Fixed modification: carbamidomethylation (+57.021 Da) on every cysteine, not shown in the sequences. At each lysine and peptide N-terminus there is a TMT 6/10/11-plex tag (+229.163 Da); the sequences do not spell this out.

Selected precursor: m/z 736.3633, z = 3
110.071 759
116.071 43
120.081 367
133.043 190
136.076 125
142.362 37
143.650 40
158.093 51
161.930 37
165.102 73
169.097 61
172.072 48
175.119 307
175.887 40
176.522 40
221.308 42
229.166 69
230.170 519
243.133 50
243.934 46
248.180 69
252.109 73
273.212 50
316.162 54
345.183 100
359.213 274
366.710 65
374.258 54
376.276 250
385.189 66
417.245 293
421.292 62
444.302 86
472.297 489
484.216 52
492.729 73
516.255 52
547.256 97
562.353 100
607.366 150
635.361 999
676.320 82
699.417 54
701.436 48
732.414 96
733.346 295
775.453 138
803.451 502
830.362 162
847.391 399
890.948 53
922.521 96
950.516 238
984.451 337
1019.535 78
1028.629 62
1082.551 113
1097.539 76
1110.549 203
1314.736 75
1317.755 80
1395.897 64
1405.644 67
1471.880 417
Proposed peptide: ELYPAFCIHNGGSDLER (99%)
PTMs: only the fixed ones
Formula: C94[13C]4H148N25[15N]O30S
Calculated monoisotopic mass: 2206.0680 Da
Share of listed intensity explained: 76%
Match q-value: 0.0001
Protein: Ubiquitin-protein ligase E3C (UBE3C, Q15386)
Protein positions: 1028-1044
Residues whose order the peaks leave open: G12-D14, L15-E16
Peak identities: [(635.361, "b3"), (110.071, "Imm-H"), (230.170, "cleaved tag"), (803.451, "b5"), (472.297, "b2"), (847.391, "y8"), (120.081, "Imm-F"), (984.451, "y9"), (175.119, "y1"), (733.346, "y7"), (417.245, "y3"), (359.213, "b1"), (950.516, "b6"), (1110.549, "b7"), (133.043, "Imm-C(cam)"), (830.362, "y8-NH3"), (607.366, "a3"), (775.453, "a5"), (136.076, "Imm-Y"), (1082.551, "a7"), (732.414, "b4"), (922.521, "a6"), (444.302, "a2"), (676.320, "y6"), (1097.539, "y10"), (492.729, "y9 2+"), (252.109, "internal-HN"), (169.097, "internal-PA"), (484.216, "y9-NH3 2+"), (158.093, "y1-NH3"), (243.133, "internal-LE"), (172.072, "internal-NG")]

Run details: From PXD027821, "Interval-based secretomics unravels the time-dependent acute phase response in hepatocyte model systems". The sample was obtained from Homo sapiens. Sample details: material: secretome (cell culture supernatant). Digestion protease: trypsin. MS/MS acquired on Q Exactive.